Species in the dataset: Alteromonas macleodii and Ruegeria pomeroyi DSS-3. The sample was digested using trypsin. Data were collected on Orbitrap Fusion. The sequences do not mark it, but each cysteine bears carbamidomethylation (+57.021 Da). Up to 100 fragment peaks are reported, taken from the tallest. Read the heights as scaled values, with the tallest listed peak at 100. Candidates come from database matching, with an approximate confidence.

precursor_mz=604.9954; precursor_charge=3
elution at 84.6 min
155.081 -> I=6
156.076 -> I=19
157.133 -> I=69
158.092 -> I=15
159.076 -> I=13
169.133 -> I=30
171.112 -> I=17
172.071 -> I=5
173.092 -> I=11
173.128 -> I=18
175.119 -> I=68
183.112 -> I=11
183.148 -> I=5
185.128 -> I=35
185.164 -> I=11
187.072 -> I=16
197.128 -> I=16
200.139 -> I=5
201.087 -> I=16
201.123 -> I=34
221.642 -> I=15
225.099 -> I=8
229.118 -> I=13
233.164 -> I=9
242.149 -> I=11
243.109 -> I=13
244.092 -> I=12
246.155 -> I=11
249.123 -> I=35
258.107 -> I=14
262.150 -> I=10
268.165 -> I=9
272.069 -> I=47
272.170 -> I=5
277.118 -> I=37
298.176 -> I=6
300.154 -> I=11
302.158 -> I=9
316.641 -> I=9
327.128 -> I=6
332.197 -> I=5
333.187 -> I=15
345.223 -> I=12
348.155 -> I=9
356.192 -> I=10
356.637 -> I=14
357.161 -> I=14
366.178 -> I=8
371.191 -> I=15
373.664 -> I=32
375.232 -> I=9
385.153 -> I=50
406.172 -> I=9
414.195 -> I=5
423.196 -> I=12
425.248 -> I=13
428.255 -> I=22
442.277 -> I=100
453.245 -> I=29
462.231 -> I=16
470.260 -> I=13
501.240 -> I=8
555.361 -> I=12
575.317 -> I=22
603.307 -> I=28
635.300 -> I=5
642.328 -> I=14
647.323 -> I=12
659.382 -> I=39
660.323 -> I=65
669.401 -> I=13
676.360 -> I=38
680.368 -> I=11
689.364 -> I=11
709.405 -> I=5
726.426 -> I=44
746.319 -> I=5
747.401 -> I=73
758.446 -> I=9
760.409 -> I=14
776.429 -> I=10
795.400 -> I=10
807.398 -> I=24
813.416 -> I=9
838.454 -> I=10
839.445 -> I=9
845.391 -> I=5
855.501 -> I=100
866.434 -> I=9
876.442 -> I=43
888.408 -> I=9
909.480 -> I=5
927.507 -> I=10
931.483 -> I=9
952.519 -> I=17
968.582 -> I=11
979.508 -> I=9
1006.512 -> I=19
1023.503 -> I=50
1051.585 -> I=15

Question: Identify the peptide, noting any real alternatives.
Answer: NPDNPAHVIPVGQVLSR - 99%

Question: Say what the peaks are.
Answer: 175.12 y1, 262.15 y2, 375.23 y3, 659.38 y6, 758.45 y7, 855.50 y8, 428.26 y8(2+), 968.58 y9, 327.13 b3, 746.32 b7, 373.66 b7(2+), 845.39 b8, 423.20 b8(2+), 776.43 b15(2+), 158.09 y1-NH3, 414.20 b8-H2O(2+)

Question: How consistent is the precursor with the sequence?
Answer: Calculation gives m/z 604.9954, hence an error of +0.1 ppm.